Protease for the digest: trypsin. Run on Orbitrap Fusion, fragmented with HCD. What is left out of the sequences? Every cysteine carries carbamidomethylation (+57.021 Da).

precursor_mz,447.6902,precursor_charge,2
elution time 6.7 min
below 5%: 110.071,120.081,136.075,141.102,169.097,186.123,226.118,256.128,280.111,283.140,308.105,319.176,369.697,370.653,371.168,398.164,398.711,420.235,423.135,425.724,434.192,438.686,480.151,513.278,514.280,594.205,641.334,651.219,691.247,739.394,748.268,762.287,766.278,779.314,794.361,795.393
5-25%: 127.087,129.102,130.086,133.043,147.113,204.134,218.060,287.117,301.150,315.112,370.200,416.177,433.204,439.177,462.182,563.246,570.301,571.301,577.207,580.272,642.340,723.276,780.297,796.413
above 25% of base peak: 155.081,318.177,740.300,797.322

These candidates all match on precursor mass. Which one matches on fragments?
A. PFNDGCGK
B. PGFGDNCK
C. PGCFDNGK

It is C, PGCFDNGK. A count of matched b and y ions gives 5 for A, 6 for B and 14 for C.

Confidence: 99%
Assignments: 120.081 is Imm-F; 127.087 is a2; 129.102 is y1-H2O; 130.086 is y1-NH3; 133.043 is Imm-C(cam); 147.113 is y1; 155.081 is b2; 186.123 is y2-H2O; 204.134 is y2; 218.060 is GC internal; 280.111 is CF-CO internal; 287.117 is a3; 301.150 is y3-NH3; 308.105 is CF internal; 315.112 is b3; 318.177 is y3; 370.653 is y6 2+; 416.177 is y4-NH3; 423.135 is CFD internal; 433.204 is y4; 438.686 is p-H2O 2+; 439.177 is p-NH3 2+; 462.182 is b4; 480.151 is GCFD internal; 563.246 is y5-NH3; 577.207 is b5; 580.272 is y5; 691.247 is b6; 723.276 is y6-NH3; 740.300 is y6; 748.268 is b7; 779.314 is y7-H2O; 780.297 is y7-NH3; 797.322 is y7